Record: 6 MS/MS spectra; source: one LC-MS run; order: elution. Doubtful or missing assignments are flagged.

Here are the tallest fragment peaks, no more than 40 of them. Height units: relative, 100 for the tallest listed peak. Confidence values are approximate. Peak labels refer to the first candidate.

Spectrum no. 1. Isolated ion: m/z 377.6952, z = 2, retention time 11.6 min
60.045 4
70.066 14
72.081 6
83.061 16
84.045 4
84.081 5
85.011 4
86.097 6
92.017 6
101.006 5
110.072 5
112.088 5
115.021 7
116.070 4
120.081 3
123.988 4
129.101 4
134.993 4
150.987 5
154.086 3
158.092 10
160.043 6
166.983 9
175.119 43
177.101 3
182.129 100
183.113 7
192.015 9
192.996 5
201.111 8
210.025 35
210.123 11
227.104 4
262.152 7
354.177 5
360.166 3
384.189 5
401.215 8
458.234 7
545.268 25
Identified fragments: no assignments
Candidate peptides: no reliable match

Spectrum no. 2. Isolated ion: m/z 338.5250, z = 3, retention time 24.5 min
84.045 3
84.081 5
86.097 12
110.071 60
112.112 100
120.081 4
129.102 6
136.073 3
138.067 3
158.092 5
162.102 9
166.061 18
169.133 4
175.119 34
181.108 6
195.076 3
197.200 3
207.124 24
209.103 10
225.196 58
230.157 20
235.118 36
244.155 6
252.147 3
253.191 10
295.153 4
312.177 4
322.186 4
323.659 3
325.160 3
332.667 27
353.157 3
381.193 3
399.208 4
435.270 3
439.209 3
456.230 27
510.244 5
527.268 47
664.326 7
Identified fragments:
175.119  y(1)
312.177  y(2)
399.208  y(3)
456.230  y(4)
527.268  y(5)
664.326  y(6)
332.667  y(6)^2
381.193  y(7)^2
253.191  b(2)
244.155  b(4)^2
158.092  y(1)-NH3
295.153  y(2)-NH3
439.209  y(4)-NH3
510.244  y(5)-NH3
323.659  y(6)-H2O^2
112.112  a(1)
225.196  a(2)
181.108  internal-HA-CO
207.124  internal-PH-CO
209.103  internal-HA
235.118  internal-PH
353.157  internal-HAGS
86.097  imm. L/I
110.071  imm. H
Candidate peptides:
* [Delta:H(2)C(2)]-LIPHAGSHR [85%]
* something unlisted [15%]
Modified residues: an acetaldehyde adduct on the N-terminus
Intensity explained: 84%
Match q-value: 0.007

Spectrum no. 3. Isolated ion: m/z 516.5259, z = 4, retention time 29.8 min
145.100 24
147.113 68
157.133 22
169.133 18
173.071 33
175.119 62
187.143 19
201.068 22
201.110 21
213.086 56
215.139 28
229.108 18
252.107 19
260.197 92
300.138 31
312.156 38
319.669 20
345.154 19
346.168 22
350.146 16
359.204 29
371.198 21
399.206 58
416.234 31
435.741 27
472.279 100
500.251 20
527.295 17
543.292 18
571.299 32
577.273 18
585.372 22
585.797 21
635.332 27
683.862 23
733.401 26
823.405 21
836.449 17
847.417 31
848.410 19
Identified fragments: no assignments
Candidate peptides: not identified

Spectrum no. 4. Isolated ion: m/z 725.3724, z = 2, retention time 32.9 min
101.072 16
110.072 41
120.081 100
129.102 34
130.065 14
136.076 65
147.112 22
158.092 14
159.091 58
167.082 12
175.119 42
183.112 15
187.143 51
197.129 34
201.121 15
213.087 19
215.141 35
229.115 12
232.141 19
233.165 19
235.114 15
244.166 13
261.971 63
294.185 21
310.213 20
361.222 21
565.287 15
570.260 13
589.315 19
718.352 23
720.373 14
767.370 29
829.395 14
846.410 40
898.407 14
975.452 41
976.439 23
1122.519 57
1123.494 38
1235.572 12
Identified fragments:
175.119  y(1)
232.141  y(2)
589.315  y(5)
718.352  y(6)
846.410  y(7)
975.452  y(8)
1122.519  y(9)
215.141  b(2)
158.092  y(1)-NH3
197.129  b(2)-H2O
310.213  b(3)-H2O
187.143  a(2)
101.072  imm. Q
120.081  imm. F
Candidate peptides:
* LTIFEQEN[Ammonia-loss]FLGR [70%]
* something unlisted [30%]

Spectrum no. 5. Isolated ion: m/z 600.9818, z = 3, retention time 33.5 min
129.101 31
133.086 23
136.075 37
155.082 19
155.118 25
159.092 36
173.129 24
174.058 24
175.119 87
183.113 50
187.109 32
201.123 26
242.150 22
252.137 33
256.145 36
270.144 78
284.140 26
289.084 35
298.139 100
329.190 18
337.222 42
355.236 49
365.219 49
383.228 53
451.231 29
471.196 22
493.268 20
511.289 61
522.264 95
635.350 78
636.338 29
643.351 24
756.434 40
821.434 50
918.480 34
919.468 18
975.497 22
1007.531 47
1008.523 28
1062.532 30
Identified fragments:
175.119  y(1)
451.231  y(3)
522.264  y(4)
635.350  y(5)
821.434  y(6)
918.480  y(7)
975.497  y(8)
1062.532  y(9)
183.113  b(2)
270.144  b(3)
383.228  b(4)
511.289  b(5)
252.137  b(3)-H2O
365.219  b(4)-H2O
493.268  b(5)-H2O
155.118  a(2)
242.150  a(3)
355.236  a(4)
155.082  internal-GP
173.129  internal-SI-CO
201.123  internal-SI
256.145  internal-PW-CO
284.140  internal-PW
159.092  imm. W
Candidate peptides:
* [Delta:H(2)C(2)]-VGSIQVESGPWLAFER [90%]
Modified residues: an acetaldehyde adduct on the N-terminus
Intensity explained: 65%
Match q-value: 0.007
Source protein: Beta-crystallin B3 (Crybb3, Q9JJU9)

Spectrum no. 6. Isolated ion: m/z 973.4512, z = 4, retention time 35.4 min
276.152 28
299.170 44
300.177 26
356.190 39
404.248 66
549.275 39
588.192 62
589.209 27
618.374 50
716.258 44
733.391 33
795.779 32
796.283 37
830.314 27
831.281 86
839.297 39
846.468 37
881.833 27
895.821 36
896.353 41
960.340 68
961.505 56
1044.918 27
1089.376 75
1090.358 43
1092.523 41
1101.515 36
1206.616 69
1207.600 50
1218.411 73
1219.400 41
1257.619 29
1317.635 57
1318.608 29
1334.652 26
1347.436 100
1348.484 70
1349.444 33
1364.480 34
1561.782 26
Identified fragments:
276.152  y(2)
404.248  y(3)
618.374  y(5)
733.391  y(6)
961.505  y(8)
1206.616  y(10)
1334.652  y(11)
1561.782  y(13)
588.192  b(5)
716.258  b(6)
831.281  b(7)
960.340  b(8)
1089.376  b(9)
1218.411  b(10)
1347.436  b(11)
795.779  b(13)^2
839.297  b(14)^2
1044.918  b(18)^2
1317.635  y(11)-NH3
830.314  b(14)-H2O^2
299.170  internal-LGQ
356.190  internal-LQN
796.283  b(13)^2 13C
Candidate peptides:
* M[Oxidation]VD[Dehydrated]EDQDEEEEKDSILGQLQNLQNMDLDTIKEK [30%]
* M[Oxidation]VDED[Dehydrated]QDEEEEKDSILGQLQNLQNMDLDTIKEK [30%]
* M[Oxidation]VDE[Dehydrated]DQDEEEEKDSILGQLQNLQNMDLDTIKEK [15%]
* M[Oxidation]VDEDQD[Dehydrated]EEEEKDSILGQLQNLQNMDLDTIKEK [5%]
* something unlisted [20%]
Source protein: Complexin-4 (Cplx4, Q80WM3)

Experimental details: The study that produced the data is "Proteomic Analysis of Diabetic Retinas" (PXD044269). The analysed material came from Mus musculus. The study asks how diabetes changes the retinal proteome and O-glycoproteome in mice. Retinas from streptozotocin-induced diabetic and vehicle-treated control mice were taken 12 weeks after injection and analysed by global GeLC-MS/MS proteomics, with a separate O-glycan enriched workflow. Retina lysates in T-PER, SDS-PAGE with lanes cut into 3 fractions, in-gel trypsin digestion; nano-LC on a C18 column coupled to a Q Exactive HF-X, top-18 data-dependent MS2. Experimental condition: strain: C57BL/6J; material: retina; extract: global proteome (no glycan enrichment). Digest: trypsin. Method used for fragmentation: HCD.